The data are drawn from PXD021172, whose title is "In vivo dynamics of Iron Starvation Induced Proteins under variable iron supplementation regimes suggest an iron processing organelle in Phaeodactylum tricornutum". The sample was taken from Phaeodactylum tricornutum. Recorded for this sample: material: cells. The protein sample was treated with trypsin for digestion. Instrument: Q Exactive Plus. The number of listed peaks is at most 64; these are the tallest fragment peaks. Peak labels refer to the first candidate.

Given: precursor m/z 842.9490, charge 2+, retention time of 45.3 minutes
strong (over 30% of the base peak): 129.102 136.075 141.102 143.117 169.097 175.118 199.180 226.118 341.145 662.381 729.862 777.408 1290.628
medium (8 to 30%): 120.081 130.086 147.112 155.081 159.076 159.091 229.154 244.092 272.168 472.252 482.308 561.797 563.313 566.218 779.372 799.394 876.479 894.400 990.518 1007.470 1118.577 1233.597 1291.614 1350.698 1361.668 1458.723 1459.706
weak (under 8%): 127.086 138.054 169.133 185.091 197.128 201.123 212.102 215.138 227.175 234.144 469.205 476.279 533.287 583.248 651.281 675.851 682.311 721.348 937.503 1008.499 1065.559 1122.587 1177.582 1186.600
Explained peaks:
mz,ion
175.12,y1
199.18,a2
226.12,int(PAG)
227.18,b2
244.09,int(AGD)
341.15,int(PAGD)
469.21,int(PAGDQ)
476.28,y4
563.31,y5
583.25,int(PAGDQN)
662.38,y6
721.35,y14-NH3++
729.86,y14++
777.41,y7
876.48,y8
990.52,y9
1118.58,y10
1122.59,b11
1233.60,y11
1290.63,y12
1361.67,y13
1458.72,y14
Putative peptide: LLPAGDQNVDVSTLSR (prob. 99%)
Chemical formula: C71H121N21O26
Calculated mass: 1683.8792 Da
Error: +2.5 ppm
Share of listed intensity explained: 46%
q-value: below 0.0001
Taxon: Phaeodactylum tricornutum